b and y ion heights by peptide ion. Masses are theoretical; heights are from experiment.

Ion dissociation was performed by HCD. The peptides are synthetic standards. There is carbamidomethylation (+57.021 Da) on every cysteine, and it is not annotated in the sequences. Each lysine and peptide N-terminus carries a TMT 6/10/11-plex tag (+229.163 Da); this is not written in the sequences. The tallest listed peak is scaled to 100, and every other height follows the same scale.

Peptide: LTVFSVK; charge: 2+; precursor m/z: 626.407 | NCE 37
343.25 95 b1
376.28 90 y1
444.30 78 b2
475.34 35 y2
543.37 61 b3
562.38 73 y3
690.44 52 b4
709.44 98 y4
777.47 46 b5
808.51 43 y5
876.54 25 b6
909.56 100 y6

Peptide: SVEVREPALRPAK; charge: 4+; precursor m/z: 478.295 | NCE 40
272.69 18 y3++
317.20 35 b1
327.89 2 y7+++
350.74 5 y4++
376.28 51 y1
400.75 24 b5++
407.28 5 y5++
416.27 53 b2
422.93 2 y9+++
442.80 14 y6++
447.31 37 y2
455.96 36 y10+++
465.27 21 b6++
491.32 81 y7++
498.97 2 y11+++
512.30 1 b12+++
513.79 7 b7++
531.99 1 y12+++
544.37 100 y3
545.31 97 b3
549.31 35 b8++
555.85 18 y8++
605.85 22 b9++
644.38 17 b4
683.43 12 y10++
981.64 2 y7
1026.58 2 b7
1097.62 2 b8
1210.70 1 b9

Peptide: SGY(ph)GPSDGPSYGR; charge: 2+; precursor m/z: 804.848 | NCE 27
175.12 3 y1
232.14 5 y2
317.20 5 b1
374.22 2 b2
395.20 2 y3
579.29 4 y5
617.25 3 b3
636.31 100 y6
674.27 3 b4
751.34 4 y7
858.36 1 b6
973.39 79 b7
992.44 3 y10
1030.41 5 b8
1235.47 2 y11
1292.49 3 y12
1377.56 2 b11
1434.58 3 b12